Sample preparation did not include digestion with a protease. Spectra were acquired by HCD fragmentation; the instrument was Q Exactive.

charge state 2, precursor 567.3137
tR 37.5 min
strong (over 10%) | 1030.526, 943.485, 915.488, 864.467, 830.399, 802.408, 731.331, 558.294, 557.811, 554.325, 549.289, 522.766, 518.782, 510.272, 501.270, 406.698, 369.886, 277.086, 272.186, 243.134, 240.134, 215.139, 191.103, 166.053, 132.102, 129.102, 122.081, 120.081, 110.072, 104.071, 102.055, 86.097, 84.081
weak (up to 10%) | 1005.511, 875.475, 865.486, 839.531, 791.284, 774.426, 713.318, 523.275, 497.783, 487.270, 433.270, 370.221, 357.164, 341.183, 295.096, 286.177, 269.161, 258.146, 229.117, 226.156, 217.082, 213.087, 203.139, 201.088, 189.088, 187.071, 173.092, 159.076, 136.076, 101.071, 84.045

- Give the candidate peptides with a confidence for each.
  KEKLQIVEM[+15.9949] (98%)

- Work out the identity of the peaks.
  166.053 [y1], 295.096 [y2], 1005.511 [y8], 258.146 [b2], 839.531 [b7], 277.086 [y2-H2O], 240.134 [b2-H2O], 84.045 [imm(E-H2O)], 84.081 [imm(K-NH3)], 86.097 [imm(L/I)], 101.071 [imm(Q)], 102.055 [imm(E)]

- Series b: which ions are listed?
  b2 and b7.

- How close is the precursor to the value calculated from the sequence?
  Referenced to the computed m/z of 567.3154, the error is -3.0 ppm.

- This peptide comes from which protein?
  Serpin H1 (SERPINH1, P50454), residues 250 to 258.

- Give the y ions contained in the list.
  y1, y2 and y8.